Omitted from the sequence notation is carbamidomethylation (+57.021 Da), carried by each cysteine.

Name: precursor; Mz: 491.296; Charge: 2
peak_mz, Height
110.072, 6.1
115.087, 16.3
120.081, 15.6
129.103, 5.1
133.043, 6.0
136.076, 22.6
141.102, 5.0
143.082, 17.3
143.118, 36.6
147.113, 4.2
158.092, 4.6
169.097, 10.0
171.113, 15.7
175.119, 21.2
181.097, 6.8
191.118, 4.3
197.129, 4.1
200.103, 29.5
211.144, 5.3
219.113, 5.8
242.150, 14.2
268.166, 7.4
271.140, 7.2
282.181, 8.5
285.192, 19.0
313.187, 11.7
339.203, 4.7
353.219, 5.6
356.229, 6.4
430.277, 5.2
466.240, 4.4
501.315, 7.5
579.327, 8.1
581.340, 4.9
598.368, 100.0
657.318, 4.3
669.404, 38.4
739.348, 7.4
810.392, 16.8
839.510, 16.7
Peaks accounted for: 175.12 = y1+ +R | 430.28 = y4+ +LAA | 501.32 = y5+ +A | 598.37 = y6+ +P | 669.40 = y7+ +A | 839.51 = y9+ +GL | 143.08 = b2+ +AA | 200.10 = b3+ +G | 313.19 = b4+ +L | 158.09 = y1-NH3+ | 581.34 = y6-NH3+ | 115.09 = a2+ | 285.19 = a4+ | 141.10 = int(AP-CO) | 143.12 = int(GL-CO) | 169.10 = int(AP) | 171.11 = int(GL) | 242.15 = int(AGL) | 282.18 = int(LAP) | 339.20 = int(GLAP) | 353.22 = int(LAPA)
Interpretation: AAGLAPALAAR (confidence 99%)
Mods: none
Chemical formula: C43H76N14O12
Theoretical neutral mass: 980.5767 Da
Share of listed intensity explained: 73%
Cleavages seen: 7 of 10
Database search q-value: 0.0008
Measured neutral mass: 980.577 Da

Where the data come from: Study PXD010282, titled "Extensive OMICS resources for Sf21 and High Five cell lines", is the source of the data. Species listed for the study: Spodoptera frugiperda and Trichoplusia ni. Sample conditions: strain: Sf21; material: cells; extract: tryptic peptides, high pH reversed-phase prefractionated; method: MaxQuant Andromeda peak list, HCD FTMS. Proteins were proteolysed with trypsin. Where isotope peaks gave a fragment's charge, it was converted to its singly charged m/z.